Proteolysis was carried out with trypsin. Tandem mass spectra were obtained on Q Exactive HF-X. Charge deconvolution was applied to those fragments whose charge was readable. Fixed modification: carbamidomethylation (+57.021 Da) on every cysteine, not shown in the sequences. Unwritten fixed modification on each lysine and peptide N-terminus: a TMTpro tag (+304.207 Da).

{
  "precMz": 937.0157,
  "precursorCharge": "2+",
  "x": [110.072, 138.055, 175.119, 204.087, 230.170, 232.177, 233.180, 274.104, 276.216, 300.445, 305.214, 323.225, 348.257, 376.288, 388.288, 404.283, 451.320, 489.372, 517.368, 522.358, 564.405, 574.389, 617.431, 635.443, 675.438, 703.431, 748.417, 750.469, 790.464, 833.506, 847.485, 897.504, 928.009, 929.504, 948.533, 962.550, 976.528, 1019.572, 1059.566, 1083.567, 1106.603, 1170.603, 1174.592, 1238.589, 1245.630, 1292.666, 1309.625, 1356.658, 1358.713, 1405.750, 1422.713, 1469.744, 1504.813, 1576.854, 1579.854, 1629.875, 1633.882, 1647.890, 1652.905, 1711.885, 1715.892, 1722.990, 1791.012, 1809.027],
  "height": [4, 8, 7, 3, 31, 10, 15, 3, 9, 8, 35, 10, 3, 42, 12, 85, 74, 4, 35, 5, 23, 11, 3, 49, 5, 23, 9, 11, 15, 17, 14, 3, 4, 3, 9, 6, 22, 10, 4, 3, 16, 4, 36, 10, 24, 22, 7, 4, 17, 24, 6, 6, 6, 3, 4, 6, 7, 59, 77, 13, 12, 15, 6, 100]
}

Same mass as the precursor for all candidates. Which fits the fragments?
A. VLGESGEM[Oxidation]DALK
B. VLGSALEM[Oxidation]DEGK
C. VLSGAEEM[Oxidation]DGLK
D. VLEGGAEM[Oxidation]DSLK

A
How many b and y ions match? 19 for A, 7 for B, 8 for C and 10 for D.

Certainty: firm
What each peak is: 274.104 (int(GES)), 305.214 (whole tag), 376.288 (a(1)), 404.283 (b(1)), 451.320 (y(1)), 489.372 (a(2)), 517.368 (b(2)), 564.405 (y(2)), 574.389 (b(3)), 617.431 (y(3)-18), 635.443 (y(3)), 675.438 (a(4)), 703.431 (b(4)), 750.469 (y(4)), 790.464 (b(5)), 833.506 (y(5)-64), 847.485 (b(6)), 897.504 (y(5)), 928.009 (prec-18^2+), 948.533 (a(7)), 962.550 (y(6)-64), 976.528 (b(7)), 1019.572 (y(7)-64), 1059.566 (b(8)-64), 1083.567 (y(7)), 1106.603 (y(8)-64), 1170.603 (y(8)), 1174.592 (b(9)-64), 1238.589 (b(9)), 1245.630 (b(10)-64), 1292.666 (y(10)-64), 1309.625 (b(10)), 1356.658 (y(10)), 1358.713 (b(11)-64), 1405.750 (y(11)-64), 1422.713 (b(11)), 1469.744 (y(11))